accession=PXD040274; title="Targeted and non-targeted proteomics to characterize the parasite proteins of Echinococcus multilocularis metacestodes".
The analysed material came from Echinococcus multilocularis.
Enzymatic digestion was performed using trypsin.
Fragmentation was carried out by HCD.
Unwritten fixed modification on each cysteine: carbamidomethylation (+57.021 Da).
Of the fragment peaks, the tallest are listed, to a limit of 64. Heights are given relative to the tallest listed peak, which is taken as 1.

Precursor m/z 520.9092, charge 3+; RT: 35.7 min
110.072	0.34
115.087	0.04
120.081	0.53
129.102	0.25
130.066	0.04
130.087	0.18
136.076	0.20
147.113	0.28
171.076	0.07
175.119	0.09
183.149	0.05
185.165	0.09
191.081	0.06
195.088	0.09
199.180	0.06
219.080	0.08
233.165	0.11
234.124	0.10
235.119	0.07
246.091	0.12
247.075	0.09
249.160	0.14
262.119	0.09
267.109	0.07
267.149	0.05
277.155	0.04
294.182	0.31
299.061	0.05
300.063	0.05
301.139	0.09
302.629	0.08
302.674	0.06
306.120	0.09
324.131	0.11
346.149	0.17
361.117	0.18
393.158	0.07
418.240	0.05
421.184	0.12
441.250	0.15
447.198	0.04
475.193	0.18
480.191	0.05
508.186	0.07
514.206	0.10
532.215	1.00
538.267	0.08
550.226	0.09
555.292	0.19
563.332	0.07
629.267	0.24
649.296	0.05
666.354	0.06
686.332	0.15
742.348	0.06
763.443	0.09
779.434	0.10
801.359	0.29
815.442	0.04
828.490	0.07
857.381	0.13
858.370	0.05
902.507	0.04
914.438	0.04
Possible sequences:
- EPHEGPLDMNFFK | confident
Mods: none; Elemental formula: C71H101N17O21S; Monoisotopic mass: 1559.7079 Da; Mass error: -1.3 ppm; Share of listed intensity explained: 73%; From protein: Calpain A (EmuJ_000911200, A0A068Y9K5); Protein positions: 507-519; Taxon: Echinococcus multilocularis; Precursor neutral mass: 1559.706 Da; Order not shown by the fragments: E1-G5
Ion assignments:
y(1) +K 147.113
y(2) +F 294.182
y(3) +F 441.250
y(4) +N 555.292
y(5) +M 686.332
y(6) +D 801.359
y(7) +L 914.438
b(5) 550.226
y(1)-18 129.102
y(1)-17 130.087
y(2)-17 277.155
y(4)-17 538.267
b(3)-18 346.149
b(4)-18 475.193
b(5)-18 532.215
b(6)-18 629.267
b(7)-18 742.348
b(8)-18 857.381
int. DM-28 219.080
int. NF-28 234.124
int. PH 235.119
int. MN 246.091
int. DM 247.075
int. NF 262.119
int. HE 267.109
int. HEG-18 306.120
int. HEG 324.131
int. DMN 361.117
int. MNF 393.158
int. PHEG 421.184
int. DMNF 508.186
imm H 110.072
imm F 120.081